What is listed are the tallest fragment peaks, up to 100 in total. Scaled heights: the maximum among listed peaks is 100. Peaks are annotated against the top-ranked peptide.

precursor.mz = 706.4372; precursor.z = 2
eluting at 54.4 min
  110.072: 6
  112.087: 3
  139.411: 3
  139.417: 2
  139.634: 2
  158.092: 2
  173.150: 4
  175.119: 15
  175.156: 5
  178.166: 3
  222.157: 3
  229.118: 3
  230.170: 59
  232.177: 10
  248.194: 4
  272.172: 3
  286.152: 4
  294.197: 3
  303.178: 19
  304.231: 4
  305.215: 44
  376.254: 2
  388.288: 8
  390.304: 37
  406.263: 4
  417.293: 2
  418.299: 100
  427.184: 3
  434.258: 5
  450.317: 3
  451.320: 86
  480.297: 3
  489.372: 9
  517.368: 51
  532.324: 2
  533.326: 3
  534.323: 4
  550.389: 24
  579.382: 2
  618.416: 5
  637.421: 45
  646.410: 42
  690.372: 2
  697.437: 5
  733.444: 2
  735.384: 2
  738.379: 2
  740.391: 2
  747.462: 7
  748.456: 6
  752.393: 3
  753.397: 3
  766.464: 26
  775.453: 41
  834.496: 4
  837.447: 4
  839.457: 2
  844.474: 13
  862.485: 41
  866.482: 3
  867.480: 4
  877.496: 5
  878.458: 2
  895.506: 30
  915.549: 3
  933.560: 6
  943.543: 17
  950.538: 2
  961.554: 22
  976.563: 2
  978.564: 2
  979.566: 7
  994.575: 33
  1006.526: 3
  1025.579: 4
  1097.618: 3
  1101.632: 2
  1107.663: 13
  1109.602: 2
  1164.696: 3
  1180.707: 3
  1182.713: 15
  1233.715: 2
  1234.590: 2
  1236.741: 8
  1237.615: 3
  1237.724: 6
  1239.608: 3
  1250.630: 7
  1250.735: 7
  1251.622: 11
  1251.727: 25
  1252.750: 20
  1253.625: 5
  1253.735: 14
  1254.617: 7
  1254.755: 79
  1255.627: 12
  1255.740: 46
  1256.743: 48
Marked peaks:
451.320	y1 +K[+304.2071]
550.389	y2 +V
637.421	y3 +S
766.464	y4 +E
895.506	y5 +E
994.575	y6 +V
418.299	b1 +[+304.2071]-L
517.368	b2 +V
646.410	b3 +E
775.453	b4 +E
862.485	b5 +S
961.554	b6 +V
748.456	y4-H2O
877.496	y5-H2O
976.563	y6-H2O
844.474	b5-H2O
943.543	b6-H2O
390.304	a1
489.372	a2
618.416	a3
747.462	a4
933.560	a6
697.437	p-H2O^2+
229.118	internal-VE
305.215	whole tag
Putative IDs:
  [+304.2071]-LVEESVK[+304.2071] (99%)
Modified residues: a TMTpro tag on the N-terminus and a TMTpro tag on K7
Formula: C51[13C]14H112N10[15N]4O19
Calculated mass: 1410.8579 Da
Mass error: +1.4 ppm
Matched intensity: 54%
Observed mass: 1410.860 Da
Order not shown by the fragments: none

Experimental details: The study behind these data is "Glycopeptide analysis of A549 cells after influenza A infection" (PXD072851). Conditions of this sample: organism: Homo sapiens; influenza A virus; strain: A549; material: cells; fraction: F13. Protein cleavage by trypsin. Fragmentation mode: HCD.